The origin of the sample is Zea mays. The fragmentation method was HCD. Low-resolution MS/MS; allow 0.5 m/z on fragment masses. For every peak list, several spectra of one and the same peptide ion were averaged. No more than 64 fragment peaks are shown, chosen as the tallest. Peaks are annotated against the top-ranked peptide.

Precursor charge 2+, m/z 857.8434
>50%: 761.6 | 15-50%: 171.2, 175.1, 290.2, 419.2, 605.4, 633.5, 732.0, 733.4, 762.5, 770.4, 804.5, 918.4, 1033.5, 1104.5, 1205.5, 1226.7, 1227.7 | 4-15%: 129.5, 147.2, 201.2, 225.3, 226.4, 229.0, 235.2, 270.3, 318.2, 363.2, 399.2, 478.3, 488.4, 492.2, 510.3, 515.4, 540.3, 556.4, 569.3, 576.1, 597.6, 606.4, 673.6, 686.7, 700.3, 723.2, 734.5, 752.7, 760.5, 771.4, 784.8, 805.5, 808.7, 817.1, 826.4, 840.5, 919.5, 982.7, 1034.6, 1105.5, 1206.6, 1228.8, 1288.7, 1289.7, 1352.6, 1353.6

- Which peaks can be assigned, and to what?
  175.1 y1 | 290.2 y2 | 419.2 y3 | 605.4 y4 | 733.4 y5 | 804.5 y6 | 918.4 y7 | 1033.5 y8 | 1104.5 y9 | 1205.5 y10 | 1352.6 y11 | 235.2 b2 | 363.2 b3 | 510.3 b4 | 732.0 y12-H2O(2+) | 492.2 b4-H2O | 606.4 y4 iso1 | 734.5 y5 iso1 | 805.5 y6 iso1 | 919.5 y7 iso1 | 1034.6 y8 iso1 | 1105.5 y9 iso1 | 1206.6 y10 iso1 | 1353.6 y11 iso1

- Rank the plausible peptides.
  M[+15.9949]SQM[+15.9949]TADNAQWEDR
Match probability: 99%
Other contenders: none

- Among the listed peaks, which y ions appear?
  y1, y2, y3, y4, y5, y6, y7, y8, y9, y10 and y11.

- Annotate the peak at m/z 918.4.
  The annotation at m/z 918.4 is y7, which stands for the last 7 residues (NAQWEDR), charge 1+.